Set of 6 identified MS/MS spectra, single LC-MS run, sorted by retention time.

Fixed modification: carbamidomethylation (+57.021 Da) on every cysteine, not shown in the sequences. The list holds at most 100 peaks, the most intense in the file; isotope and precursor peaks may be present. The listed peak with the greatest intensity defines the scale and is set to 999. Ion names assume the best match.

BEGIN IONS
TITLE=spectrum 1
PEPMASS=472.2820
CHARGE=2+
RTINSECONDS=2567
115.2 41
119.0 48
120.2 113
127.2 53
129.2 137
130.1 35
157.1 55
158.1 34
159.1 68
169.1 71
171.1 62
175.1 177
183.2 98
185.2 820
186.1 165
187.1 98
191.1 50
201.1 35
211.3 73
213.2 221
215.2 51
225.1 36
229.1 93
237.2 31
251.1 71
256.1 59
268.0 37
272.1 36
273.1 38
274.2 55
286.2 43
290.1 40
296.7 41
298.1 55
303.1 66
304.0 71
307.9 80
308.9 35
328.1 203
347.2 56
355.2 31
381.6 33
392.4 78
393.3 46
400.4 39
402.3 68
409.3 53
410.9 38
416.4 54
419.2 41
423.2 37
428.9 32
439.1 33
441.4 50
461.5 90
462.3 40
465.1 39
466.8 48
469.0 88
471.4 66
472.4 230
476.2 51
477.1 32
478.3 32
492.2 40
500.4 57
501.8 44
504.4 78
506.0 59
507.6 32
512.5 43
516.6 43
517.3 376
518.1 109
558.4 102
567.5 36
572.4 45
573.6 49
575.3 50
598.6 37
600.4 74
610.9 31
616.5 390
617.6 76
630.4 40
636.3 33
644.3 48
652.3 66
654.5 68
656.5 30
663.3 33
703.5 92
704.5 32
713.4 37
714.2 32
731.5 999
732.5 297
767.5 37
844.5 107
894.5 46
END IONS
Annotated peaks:
175.1,y1 +R
517.3,y4 +TIQ
616.5,y5 +V
731.5,y6 +D
844.5,y7 +L
213.2,b2 +VL
328.1,b3 +D
157.1,y1-H2O
286.2,y2-NH3
713.4,y6-H2O
409.3,b4-H2O
185.2,a2
518.1,y4+i
617.6,y5+i
732.5,y6+i
Suggested sequence: VLDVTIQR 99%

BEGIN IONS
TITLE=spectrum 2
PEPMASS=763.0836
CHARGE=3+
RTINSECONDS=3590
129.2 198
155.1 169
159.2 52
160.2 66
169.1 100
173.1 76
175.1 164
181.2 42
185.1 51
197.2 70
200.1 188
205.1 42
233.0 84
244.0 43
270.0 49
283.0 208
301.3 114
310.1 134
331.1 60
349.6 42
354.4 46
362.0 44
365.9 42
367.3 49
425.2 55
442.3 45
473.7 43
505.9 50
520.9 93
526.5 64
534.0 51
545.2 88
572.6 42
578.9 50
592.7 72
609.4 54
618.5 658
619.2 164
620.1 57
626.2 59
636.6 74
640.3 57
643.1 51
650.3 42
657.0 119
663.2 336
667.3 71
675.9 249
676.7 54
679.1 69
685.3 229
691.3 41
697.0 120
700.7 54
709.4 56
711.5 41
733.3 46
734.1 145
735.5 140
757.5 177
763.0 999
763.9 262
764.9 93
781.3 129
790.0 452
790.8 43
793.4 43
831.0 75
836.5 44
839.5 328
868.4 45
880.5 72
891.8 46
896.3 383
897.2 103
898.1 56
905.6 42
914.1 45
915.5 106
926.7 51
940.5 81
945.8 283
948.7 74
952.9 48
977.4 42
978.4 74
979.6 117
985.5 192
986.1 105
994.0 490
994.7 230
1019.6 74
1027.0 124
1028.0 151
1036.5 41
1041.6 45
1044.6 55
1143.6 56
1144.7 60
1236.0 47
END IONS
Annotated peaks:
175.1,y1 +R
331.1,y2 +R
618.5,y10²⁺
675.9,y11²⁺ +D
733.3,y12²⁺ +D
790.0,y13²⁺ +I
839.5,y14²⁺ +V
896.3,y15²⁺ +L
945.8,y16²⁺ +V
994.0,y17²⁺ +P
663.2,y17³⁺
1044.6,y18²⁺ +T
697.0,y18³⁺
129.2,b2 +GA
200.1,b3 +A
301.3,b4 +T
709.4,b8
700.7,b14²⁺
283.0,b4-H2O
Suggested sequence: GAATPVLVIDDHPIVLQGCRR 99%

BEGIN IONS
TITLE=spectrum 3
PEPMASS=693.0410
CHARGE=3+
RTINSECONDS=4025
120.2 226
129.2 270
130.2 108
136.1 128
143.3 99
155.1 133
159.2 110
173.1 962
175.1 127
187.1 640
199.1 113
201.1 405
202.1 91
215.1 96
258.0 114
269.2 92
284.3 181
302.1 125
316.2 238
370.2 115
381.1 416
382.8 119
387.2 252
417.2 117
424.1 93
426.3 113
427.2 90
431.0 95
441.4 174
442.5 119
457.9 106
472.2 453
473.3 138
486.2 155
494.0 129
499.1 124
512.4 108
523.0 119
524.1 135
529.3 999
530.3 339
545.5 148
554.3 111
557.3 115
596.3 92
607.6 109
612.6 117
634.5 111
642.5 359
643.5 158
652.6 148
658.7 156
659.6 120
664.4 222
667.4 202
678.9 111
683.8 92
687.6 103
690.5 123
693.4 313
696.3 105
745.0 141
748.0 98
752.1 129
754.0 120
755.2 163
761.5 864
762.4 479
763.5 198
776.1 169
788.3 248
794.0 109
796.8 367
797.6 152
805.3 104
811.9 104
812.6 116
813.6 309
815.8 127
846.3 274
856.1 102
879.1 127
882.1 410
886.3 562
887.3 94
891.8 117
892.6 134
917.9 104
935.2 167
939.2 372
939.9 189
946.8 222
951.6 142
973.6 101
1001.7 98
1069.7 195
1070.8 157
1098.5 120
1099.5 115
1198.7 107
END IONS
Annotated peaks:
175.1,y1 +R
472.2,y4 +PSL
529.3,y5 +G
642.5,y6 +L
812.6,y8 +GL
1069.7,y11 +GSL
696.3,y14²⁺ +GHQ
796.8,y16²⁺ +AE
939.2,y19²⁺ +DAV
201.1,b2 +SL
316.2,b3 +D
387.2,b4 +A
486.2,b5 +V
557.3,b6 +A
173.1,a2
473.3,y4+i
530.3,y5+i
643.5,y6+i
1070.8,y11+i
Suggested sequence: SLDAVAEGHQGSLGLLGPSLR 99%

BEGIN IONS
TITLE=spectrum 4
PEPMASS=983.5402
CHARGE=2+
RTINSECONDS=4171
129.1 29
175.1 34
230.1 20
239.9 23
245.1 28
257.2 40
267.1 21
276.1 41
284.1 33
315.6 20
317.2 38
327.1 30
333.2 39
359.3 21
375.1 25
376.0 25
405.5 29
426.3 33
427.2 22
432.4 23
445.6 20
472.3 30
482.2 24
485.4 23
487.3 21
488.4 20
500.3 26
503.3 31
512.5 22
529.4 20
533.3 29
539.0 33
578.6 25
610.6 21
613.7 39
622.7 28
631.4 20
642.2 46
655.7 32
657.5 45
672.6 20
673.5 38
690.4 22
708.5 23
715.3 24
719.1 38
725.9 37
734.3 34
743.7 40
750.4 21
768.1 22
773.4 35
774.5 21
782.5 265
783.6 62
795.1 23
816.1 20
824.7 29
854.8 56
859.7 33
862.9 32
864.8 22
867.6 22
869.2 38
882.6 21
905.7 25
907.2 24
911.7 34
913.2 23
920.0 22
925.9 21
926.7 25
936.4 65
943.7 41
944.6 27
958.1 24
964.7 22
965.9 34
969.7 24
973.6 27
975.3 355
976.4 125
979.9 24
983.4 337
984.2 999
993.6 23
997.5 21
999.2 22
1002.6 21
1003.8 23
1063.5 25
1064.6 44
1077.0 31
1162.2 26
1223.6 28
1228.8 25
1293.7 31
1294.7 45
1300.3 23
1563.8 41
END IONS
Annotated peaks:
317.2,y3 +GLK
432.4,y4 +D
503.3,y5 +A
673.5,y7 +IG
1002.6,y10 +TLD
1228.8,y12 +LL
257.2,b2 +QQ
964.7,b8
533.3,b9²⁺ +T
1293.7,b11 +LD
129.1,y1-H2O
485.4,y5-H2O
936.4,a8
Suggested sequence: QQNRNPLLTLDIGADGLK 90%

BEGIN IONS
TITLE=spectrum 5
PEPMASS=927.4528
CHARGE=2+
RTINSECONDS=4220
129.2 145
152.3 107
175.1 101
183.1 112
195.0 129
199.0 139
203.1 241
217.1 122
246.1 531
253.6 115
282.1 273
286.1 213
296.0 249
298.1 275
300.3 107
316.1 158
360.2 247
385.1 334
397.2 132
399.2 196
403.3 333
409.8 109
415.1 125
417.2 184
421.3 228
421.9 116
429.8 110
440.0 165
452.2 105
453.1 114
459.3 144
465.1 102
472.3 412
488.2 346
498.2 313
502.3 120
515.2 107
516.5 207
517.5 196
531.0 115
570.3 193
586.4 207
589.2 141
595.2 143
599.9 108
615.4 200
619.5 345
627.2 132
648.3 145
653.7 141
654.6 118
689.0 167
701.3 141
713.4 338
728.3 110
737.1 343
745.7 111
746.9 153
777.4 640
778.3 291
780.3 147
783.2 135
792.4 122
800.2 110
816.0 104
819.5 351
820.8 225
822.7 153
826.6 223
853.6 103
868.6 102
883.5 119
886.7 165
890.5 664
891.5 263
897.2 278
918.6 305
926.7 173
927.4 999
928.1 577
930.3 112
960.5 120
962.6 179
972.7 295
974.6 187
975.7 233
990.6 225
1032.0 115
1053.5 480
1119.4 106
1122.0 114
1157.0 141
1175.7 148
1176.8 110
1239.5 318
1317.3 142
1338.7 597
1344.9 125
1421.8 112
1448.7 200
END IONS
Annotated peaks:
175.1,y1 +R
246.1,y2 +A
472.3,y4 +PE
619.5,y5 +M(ox)
777.4,y7 +SA
890.5,y8 +L
1053.5,y9 +Y
1239.5,y11 +DA
1338.7,y12 +V
316.1,b3 +ISD
417.2,b4 +T
516.5,b5 +V
615.4,b6 +V
183.1,b2-H2O
298.1,b3-H2O
399.2,b4-H2O
498.2,b5-H2O
918.6,precursor-H2O²⁺
778.3,y7+i
891.5,y8+i
Suggested sequence: ISDTVVDAYLSAM(ox)PEAR 99%

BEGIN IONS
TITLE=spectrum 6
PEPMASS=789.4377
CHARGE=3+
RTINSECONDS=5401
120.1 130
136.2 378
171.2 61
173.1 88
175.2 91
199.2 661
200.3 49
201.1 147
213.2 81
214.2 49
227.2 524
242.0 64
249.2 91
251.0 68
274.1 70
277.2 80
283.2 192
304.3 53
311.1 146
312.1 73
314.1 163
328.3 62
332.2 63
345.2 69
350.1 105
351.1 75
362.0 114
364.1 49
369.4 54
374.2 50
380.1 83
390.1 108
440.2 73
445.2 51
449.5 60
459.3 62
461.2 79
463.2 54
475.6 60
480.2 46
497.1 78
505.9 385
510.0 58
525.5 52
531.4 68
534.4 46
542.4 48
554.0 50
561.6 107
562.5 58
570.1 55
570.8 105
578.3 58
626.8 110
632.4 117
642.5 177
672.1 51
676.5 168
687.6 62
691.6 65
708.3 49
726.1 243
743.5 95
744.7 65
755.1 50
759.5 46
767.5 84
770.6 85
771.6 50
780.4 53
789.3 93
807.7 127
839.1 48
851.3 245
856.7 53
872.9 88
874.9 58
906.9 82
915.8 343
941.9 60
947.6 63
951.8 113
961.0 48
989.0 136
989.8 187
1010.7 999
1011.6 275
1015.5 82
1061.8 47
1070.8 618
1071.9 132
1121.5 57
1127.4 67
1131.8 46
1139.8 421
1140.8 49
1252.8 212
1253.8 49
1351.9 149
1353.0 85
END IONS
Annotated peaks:
175.2,y1 +R
304.3,y2 +E
642.5,y5 +PLK
743.5,y6 +T
856.7,y7 +L
1010.7,y9 +PG
505.9,y9²⁺
1139.8,y10 +E
1252.8,y11 +I
626.8,y11²⁺
1351.9,y12 +V
676.5,y12²⁺
726.1,y13²⁺ +V
807.7,y14²⁺ +Y
851.3,y15²⁺ +S
915.8,y16²⁺ +E
989.0,y17²⁺ +F
1070.8,y18²⁺ +Y
1127.4,y19²⁺ +L
227.2,b2 +IL
1015.5,b8
199.2,a2
120.1,imm F
136.2,imm Y
1011.6,y9+i
1140.8,y10+i
1253.8,y11+i
1353.0,y12+i
Suggested sequence: ILYFESYVVIEPGLTPLKER 99%

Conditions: The biological source of the sample is Methylorubrum extorquens PA1. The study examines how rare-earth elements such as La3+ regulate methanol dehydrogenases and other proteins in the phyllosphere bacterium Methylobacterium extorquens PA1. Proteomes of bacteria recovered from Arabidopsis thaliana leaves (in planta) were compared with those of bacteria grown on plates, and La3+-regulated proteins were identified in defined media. Sample details: strain: PA1; material: bacterial cells. The enzyme used for digestion was trypsin. The fragmentation method was HCD, and the measurements were made on Orbitrap Fusion. MS2 resolution: low (0.5 m/z tolerance).